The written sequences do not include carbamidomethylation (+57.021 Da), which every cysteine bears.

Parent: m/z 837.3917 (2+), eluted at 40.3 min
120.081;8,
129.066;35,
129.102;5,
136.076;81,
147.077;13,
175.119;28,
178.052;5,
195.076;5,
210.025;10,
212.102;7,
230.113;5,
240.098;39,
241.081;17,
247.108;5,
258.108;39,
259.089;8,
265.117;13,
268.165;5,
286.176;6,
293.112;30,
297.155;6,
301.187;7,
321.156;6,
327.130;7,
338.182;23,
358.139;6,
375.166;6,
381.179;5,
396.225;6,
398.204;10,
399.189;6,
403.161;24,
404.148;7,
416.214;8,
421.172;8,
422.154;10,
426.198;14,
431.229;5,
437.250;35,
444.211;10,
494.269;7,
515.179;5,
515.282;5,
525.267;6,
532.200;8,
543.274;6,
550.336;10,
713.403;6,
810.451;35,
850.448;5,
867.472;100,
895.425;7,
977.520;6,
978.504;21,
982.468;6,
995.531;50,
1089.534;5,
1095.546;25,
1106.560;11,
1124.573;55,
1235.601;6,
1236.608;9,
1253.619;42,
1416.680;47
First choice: EQYEEQGPYIVYR, 0.99
Mods: none
Molecular formula: C76H108N18O25
Precursor mass error: -2.7 ppm
Share of listed intensity explained: 73%
Cleavages seen: 11 of 12
Precursor neutral mass: 1672.769 Da
Ions assigned: 136.076 imm Y; 175.119 y1; 230.113 a2; 240.098 b2-H2O; 241.081 b2-NH3; 258.108 b2; 265.117 int. YE-CO; 293.112 int. YE; 321.156 y2-NH3; 338.182 y2; 403.161 b3-H2O; 404.148 b3-NH3; 421.172 b3; 422.154 int. YEE; 431.229 int. GPYI; 437.250 y3; 532.200 b4-H2O; 550.336 y4; 713.403 y5; 810.451 y6; 850.448 y7-NH3; 867.472 y7; 978.504 y8-NH3; 995.531 y8; 1106.560 y9-H2O; 1124.573 y9; 1235.601 y10-H2O; 1236.608 y10-H2O isotope; 1253.619 y10; 1416.680 y11

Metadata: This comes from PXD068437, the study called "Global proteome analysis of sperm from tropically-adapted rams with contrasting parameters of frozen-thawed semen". Sample species: Ovis aries. Experimental condition: strain: hair sheep. The digestion used trypsin. Measurements were performed with Q Exactive Plus as the instrument.